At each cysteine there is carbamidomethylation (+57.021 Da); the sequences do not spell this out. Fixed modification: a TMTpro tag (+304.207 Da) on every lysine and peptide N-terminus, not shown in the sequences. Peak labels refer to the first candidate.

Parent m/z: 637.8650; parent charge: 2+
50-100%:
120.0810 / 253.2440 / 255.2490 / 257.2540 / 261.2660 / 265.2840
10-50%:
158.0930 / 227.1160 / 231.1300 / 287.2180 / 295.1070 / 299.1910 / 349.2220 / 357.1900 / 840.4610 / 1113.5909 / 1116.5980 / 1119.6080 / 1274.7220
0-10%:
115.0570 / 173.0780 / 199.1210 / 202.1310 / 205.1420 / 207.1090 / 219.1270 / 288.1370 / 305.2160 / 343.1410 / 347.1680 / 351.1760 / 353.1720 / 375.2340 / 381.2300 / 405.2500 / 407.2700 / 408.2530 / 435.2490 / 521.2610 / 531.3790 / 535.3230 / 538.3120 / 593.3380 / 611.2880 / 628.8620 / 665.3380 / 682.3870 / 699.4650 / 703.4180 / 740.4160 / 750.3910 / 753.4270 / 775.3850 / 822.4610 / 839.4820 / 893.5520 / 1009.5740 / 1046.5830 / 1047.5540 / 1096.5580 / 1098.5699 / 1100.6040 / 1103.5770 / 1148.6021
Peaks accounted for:
y5 593.34
y6 +F 740.42
y7 +V 839.48
b2 +MV 535.32
b3 +F 682.39
b4 +A 753.43
b5 +S 840.46
b7 +FI 1100.60
y1-NH3 158.09
b5-H2O 822.46
a1 408.25
prec-H2O++ 628.86
prec 1274.72
Imm-F 120.08
whole tag 305.22
Possible identities:
- MVFASFIR (85%)
Modifications: only the fixed ones; Formula: C54[13C]7H96N12[15N]2O13S; Precursor mass error: -1.8 ppm; Cleavages seen: 6 of 7; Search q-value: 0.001; Peptide ends: one end was not made by the enzyme

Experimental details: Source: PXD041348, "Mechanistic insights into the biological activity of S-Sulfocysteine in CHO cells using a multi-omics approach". In terms of species, the sample is from Cricetulus griseus. Conditions of this sample: run type: fraction series; strain: CHO-K1 GS; material: cells; extract: tryptic peptides, high pH reversed-phase fraction; fraction: fraction 4. Enzyme used for proteolysis: trypsin. Tandem mass spectra were obtained on timsTOF Pro.